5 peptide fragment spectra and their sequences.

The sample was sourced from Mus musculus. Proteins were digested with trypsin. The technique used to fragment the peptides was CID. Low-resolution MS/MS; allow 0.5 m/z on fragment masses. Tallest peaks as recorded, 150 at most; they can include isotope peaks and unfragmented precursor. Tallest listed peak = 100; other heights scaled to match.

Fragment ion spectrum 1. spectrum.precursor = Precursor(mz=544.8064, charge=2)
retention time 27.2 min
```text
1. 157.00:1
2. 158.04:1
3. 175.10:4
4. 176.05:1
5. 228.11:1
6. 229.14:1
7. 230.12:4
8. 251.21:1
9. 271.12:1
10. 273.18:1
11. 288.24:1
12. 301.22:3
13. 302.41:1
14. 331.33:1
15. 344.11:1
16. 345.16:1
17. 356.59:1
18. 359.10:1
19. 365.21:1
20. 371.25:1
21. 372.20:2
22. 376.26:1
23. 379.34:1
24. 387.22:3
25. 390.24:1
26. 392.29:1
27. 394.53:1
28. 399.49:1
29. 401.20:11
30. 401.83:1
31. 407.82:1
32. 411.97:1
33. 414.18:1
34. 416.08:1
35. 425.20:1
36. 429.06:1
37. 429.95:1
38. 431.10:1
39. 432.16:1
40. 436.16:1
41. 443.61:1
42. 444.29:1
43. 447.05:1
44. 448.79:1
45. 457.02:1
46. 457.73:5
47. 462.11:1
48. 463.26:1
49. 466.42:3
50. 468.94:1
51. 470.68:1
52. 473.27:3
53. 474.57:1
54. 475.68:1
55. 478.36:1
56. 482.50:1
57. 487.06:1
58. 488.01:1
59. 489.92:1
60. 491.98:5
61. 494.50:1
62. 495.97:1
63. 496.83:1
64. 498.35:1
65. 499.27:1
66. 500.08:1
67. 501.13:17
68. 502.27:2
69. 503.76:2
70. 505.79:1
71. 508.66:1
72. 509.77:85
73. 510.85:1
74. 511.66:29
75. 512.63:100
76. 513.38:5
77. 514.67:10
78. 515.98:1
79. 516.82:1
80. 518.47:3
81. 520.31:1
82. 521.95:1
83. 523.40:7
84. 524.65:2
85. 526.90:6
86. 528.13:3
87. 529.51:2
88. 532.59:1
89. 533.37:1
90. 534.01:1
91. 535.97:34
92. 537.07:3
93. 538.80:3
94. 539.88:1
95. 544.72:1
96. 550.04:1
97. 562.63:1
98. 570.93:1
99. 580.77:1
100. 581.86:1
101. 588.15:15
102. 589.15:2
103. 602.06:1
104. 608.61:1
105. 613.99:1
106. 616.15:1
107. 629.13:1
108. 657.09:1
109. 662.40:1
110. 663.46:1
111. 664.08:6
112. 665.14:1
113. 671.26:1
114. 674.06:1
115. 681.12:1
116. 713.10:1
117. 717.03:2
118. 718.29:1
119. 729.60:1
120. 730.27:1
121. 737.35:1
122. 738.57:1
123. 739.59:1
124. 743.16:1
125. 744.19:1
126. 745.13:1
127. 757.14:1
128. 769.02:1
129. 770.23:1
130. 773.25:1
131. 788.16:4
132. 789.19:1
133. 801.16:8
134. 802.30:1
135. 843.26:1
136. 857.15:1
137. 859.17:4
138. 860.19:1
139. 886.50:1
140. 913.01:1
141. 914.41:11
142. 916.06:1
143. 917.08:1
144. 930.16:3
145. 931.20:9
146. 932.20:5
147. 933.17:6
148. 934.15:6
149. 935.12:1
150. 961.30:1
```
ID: [+229.1629]-AAEYHLR (0.98)
PTMs: a TMT 6/10/11-plex tag on the N-terminus
Monoisotopic mass: 1087.5977 Da
Intensity explained: 25%
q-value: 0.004
Fragment matches: 535.97 (p-18(2+)); 501.13 (b3); 588.15 (y4); 914.41 (b6); 401.20 (b5(2+)); 801.16 (b5); 664.08 (b4); 788.16 (y6); 175.10 (y1); 301.22 (b1); 473.27 (a3); 372.20 (b2); 502.27 (b3+i); 589.15 (y4+i); 802.30 (b5+i); 665.14 (b4+i); 789.19 (y6+i)

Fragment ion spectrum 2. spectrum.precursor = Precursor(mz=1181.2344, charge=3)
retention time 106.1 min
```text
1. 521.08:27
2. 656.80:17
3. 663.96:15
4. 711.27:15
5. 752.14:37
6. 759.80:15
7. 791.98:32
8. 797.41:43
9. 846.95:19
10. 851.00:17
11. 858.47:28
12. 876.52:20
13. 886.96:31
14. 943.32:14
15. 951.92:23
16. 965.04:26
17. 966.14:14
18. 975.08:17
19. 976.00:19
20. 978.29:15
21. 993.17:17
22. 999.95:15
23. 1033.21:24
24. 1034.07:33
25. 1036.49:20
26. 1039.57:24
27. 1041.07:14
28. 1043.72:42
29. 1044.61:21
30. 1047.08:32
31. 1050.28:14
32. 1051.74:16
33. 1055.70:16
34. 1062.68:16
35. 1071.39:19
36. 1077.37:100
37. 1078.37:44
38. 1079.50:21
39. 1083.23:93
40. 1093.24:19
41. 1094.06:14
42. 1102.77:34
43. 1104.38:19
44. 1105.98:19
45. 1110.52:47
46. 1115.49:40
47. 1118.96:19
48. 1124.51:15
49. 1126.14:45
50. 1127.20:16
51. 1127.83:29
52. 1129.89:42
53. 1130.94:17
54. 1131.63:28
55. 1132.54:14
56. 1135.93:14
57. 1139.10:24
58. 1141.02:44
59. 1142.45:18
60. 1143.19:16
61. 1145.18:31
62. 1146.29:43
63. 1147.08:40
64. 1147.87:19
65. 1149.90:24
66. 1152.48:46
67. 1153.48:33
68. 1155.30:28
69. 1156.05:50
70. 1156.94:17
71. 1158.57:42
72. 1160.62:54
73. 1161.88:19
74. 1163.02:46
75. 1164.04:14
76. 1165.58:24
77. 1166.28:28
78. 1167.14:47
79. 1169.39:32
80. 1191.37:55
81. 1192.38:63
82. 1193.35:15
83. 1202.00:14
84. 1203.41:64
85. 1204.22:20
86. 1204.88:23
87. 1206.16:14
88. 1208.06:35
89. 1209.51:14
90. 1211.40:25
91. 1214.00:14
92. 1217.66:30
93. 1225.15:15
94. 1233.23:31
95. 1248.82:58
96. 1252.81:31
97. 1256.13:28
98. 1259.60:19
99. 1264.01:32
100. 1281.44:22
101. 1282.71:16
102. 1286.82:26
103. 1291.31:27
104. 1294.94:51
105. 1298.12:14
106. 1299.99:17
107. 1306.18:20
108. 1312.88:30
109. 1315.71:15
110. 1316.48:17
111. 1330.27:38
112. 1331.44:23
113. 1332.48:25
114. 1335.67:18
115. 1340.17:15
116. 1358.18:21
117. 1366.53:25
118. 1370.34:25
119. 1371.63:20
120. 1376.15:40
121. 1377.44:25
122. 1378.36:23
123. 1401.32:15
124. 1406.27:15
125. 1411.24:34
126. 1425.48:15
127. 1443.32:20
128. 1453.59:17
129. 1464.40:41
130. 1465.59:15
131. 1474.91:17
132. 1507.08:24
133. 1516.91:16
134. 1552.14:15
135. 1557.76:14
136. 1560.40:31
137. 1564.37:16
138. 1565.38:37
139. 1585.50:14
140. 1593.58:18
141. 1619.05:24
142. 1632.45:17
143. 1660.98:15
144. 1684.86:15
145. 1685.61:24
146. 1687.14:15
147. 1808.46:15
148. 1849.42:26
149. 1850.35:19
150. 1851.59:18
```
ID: [+229.1629]-SDSWSLANLSSTEEIDLSDANPEVTMTMLR (0.90)
PTMs: a TMT 6/10/11-plex tag on the N-terminus
Monoisotopic mass: 3540.6803 Da
Intensity explained: 17%
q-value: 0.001
Fragment matches: 1077.37 (y9); 1083.23 (y19(2+) or b18(2+)); 1203.41 (b9); 1191.37 (y10); 1078.37 (y9+i); 1141.02 (b19(2+)); 1464.40 (y13); 1376.15 (y25(2+)); 752.14 (y6); 1233.23 (b21(2+)); 1377.44 (y12 or b11); 1039.57 (b17(2+)); 1281.44 (b22(2+)); 1204.22 (b9+i); 846.95 (y15(2+)); 1465.59 (y13+i)

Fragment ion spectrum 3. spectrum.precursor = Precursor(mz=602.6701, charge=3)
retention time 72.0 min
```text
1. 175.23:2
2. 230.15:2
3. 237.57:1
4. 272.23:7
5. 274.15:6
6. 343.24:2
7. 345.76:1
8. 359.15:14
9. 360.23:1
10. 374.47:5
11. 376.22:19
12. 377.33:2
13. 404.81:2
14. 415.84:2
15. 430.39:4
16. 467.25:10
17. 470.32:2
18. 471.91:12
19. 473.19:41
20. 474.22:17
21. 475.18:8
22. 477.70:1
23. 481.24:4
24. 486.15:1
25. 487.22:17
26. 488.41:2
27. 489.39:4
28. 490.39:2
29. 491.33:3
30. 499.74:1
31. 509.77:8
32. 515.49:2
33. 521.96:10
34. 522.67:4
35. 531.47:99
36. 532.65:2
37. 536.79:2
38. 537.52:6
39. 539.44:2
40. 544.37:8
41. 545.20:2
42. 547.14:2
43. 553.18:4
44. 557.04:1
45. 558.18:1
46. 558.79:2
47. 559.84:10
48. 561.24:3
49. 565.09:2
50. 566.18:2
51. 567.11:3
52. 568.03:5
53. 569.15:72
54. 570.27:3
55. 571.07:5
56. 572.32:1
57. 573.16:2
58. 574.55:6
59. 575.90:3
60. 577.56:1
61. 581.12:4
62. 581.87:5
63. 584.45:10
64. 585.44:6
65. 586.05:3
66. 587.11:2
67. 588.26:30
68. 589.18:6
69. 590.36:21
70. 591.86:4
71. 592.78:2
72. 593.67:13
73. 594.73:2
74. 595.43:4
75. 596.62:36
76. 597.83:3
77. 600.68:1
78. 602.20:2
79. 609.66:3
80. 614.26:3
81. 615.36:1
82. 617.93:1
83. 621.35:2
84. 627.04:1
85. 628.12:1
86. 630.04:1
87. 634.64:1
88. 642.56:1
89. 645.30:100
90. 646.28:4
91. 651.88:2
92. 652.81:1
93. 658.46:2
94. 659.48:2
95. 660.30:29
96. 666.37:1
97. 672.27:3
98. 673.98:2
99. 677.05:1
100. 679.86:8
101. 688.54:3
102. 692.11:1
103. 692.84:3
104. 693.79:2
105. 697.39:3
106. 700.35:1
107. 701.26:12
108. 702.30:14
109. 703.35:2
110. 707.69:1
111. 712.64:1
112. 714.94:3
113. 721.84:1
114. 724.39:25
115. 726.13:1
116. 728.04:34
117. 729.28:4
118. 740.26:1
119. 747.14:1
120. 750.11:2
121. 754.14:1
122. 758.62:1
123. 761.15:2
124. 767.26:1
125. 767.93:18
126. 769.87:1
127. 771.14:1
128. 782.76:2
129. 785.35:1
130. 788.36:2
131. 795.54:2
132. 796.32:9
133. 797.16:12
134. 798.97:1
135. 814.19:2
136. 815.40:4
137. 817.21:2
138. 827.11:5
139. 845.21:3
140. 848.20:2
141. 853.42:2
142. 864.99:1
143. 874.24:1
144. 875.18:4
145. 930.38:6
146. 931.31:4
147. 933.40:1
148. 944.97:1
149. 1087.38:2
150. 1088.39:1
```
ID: [+229.1629]-LSPAYSLGSLTGASPR (0.90)
PTMs: a TMT 6/10/11-plex tag on the N-terminus
Monoisotopic mass: 1804.9886 Da
Intensity explained: 21%
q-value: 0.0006
Fragment matches: 596.62 (p-18(3+)); 588.26 (y6); 660.30 (b11(2+)); 724.39 (b13(2+)); 767.93 (b14(2+)); 487.22 (y5); 359.15 (y3); 701.26 (y7); 544.37 (b9-18(2+)); 272.23 (y2); 589.18 (y6+i); 788.36 (y8); 343.24 (b1); 488.41 (y5+i); 360.23 (y3+i)

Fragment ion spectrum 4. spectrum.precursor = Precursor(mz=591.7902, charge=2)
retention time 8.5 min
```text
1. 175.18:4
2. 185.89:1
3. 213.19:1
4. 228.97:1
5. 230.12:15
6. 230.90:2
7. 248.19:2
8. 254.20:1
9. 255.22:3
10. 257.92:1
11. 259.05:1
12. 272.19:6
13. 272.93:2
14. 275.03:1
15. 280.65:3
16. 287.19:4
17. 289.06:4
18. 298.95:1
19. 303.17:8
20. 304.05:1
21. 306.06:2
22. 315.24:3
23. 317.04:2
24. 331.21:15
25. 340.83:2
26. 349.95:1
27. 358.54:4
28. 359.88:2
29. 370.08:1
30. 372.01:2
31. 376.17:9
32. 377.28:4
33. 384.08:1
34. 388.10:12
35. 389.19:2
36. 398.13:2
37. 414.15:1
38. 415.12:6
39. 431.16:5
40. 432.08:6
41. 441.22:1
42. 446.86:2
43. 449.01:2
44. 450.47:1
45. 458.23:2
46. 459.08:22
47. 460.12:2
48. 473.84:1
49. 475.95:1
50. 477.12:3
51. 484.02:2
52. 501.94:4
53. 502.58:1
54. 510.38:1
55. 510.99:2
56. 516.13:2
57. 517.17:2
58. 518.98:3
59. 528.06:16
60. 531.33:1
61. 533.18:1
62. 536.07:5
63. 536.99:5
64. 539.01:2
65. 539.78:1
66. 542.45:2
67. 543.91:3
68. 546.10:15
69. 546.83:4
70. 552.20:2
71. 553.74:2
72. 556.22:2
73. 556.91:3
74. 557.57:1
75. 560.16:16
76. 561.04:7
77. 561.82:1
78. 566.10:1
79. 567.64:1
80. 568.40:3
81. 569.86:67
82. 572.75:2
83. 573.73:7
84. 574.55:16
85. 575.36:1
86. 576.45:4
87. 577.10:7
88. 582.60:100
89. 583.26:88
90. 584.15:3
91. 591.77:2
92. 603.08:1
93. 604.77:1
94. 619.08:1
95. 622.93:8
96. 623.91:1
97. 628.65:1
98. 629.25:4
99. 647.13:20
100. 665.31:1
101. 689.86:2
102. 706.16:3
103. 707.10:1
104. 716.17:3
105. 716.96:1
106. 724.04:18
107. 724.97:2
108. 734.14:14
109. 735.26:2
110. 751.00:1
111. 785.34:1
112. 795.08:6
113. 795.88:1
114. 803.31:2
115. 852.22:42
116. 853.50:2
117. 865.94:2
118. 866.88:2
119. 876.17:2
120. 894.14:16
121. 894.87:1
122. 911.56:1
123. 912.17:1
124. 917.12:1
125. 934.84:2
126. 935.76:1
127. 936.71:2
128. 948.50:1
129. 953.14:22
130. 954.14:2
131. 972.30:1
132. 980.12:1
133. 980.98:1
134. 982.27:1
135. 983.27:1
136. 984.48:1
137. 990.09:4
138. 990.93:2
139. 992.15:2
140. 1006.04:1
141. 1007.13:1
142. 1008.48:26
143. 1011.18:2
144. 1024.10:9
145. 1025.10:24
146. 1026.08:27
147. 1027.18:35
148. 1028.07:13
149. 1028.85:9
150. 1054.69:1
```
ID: [+229.1629]-TGATSSC[+57.0215]NR (0.99)
PTMs: a TMT 6/10/11-plex tag on the N-terminus and carbamidomethylation on C7
Monoisotopic mass: 1181.5662 Da
Intensity explained: 36%
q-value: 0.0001
Fragment matches: 582.60 (p-18(2+)); 852.22 (y8); 1008.48 (b8); 459.08 (b3); 647.13 (b5); 724.04 (y6); 560.16 (b4); 894.14 (b7); 331.21 (b1); 734.14 (b6); 388.10 (b2); 561.04 (b4+i); 432.08 (y3-17); 795.08 (y7); 536.07 (y4); 289.06 (y2); 629.25 (b5-18); 716.17 (b6-18); 389.19 (b2+i); 876.17 (b7-18); 735.26 (b6+i); 724.97 (y6+i); 460.12 (b3+i); 795.88 (y7+i)

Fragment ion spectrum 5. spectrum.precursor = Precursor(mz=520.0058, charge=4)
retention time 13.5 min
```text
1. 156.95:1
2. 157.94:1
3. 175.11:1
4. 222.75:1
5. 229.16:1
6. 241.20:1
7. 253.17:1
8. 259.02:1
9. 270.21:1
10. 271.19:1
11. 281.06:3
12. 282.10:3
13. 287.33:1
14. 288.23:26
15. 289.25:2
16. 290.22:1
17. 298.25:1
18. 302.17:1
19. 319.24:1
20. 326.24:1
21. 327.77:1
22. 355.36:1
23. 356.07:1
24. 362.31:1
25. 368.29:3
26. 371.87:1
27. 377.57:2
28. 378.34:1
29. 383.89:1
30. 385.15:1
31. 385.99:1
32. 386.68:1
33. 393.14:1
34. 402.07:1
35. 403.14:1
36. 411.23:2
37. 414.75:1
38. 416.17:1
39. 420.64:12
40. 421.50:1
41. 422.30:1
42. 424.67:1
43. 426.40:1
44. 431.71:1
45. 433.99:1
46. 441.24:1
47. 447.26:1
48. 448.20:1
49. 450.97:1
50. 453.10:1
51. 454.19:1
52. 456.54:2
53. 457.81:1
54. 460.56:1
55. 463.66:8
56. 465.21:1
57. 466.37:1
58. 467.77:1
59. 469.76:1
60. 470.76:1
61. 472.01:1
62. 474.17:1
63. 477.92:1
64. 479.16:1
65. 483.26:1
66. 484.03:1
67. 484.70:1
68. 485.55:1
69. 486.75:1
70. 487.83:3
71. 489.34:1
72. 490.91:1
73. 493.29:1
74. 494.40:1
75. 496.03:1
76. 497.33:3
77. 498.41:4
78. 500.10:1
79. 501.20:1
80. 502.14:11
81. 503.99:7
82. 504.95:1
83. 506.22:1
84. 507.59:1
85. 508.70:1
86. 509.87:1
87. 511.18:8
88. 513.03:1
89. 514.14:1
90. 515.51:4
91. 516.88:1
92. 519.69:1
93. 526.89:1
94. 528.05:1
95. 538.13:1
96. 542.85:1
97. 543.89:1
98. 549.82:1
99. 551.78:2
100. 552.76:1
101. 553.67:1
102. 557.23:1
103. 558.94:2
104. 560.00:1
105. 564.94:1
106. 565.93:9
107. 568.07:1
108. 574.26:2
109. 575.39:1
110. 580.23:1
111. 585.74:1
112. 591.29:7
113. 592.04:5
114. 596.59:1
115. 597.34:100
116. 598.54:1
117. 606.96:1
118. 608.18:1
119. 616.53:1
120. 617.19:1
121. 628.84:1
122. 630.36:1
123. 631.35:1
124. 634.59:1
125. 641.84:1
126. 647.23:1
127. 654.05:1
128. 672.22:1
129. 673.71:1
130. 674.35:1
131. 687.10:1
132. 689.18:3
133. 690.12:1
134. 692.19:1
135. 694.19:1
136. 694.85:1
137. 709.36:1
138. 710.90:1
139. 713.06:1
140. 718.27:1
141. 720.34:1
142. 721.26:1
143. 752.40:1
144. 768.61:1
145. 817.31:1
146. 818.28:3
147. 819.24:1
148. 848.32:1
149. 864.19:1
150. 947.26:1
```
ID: [+229.1629]-RHEVNQHEEDGNDLR (0.99)
PTMs: a TMT 6/10/11-plex tag on the N-terminus
Monoisotopic mass: 2075.9936 Da
Intensity explained: 62%
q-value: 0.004
Fragment matches: 597.34 (b13(3+)); 288.23 (y2); 420.64 (b8(3+)); 502.14 (b10(3+)); 565.93 (b7(2+)); 463.66 (b9(3+)); 689.18 (y6); 497.33 (b6(2+)); 818.28 (y7); 574.26 (y5); 819.24 (y7+i); 690.12 (y6+i); 575.39 (y5+i)